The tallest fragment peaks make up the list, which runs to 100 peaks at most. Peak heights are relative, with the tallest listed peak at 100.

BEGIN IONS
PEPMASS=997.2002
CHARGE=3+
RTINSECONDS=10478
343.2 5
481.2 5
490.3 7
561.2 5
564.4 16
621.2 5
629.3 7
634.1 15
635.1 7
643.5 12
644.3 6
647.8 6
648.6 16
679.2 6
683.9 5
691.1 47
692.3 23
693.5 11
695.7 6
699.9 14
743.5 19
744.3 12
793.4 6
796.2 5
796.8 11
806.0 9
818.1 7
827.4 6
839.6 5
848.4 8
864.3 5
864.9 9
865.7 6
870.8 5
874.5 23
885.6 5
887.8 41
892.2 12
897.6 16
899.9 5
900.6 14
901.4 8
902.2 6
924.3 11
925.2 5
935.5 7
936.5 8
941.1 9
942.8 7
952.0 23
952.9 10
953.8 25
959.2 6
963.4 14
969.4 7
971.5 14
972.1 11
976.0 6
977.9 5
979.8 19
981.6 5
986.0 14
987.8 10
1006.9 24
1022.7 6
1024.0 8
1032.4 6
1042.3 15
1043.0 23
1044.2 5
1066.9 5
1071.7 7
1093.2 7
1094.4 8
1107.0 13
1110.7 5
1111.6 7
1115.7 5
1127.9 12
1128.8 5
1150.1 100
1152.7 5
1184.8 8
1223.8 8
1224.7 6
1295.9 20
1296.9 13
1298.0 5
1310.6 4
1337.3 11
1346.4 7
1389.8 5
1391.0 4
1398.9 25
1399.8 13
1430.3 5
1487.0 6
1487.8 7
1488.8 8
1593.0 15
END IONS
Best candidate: (+229.16)-NQLNDSLGLTLPASLLFDRPNYDAL
Estimated confidence: 90%
PTMs: a TMT 6/10/11-plex tag on the N-terminus
Formula: C131[13C]4H214N33[15N]O42
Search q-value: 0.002
Observed mass: 2988.579 Da
Specificity: one end was not made by the enzyme
Peak labels: 481.2: y4, 643.5: b10++, 796.8: y14++, 827.4: b14++, 848.4: y7, 963.4: y8, 1150.1: b19++, 1184.8: b9, 1398.9: b11, 1399.8: b11 iso1

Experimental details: The sample material stems from Paratrimastix pyriformis. Recorded for this sample: material: cells; tmt channels: differential centrifugation subcellular fractions (LOPIT). Proteolysis was carried out with trypsin. These are CID spectra acquired on Orbitrap Fusion. Fragments were measured at unit resolution, so match them within 0.5 m/z.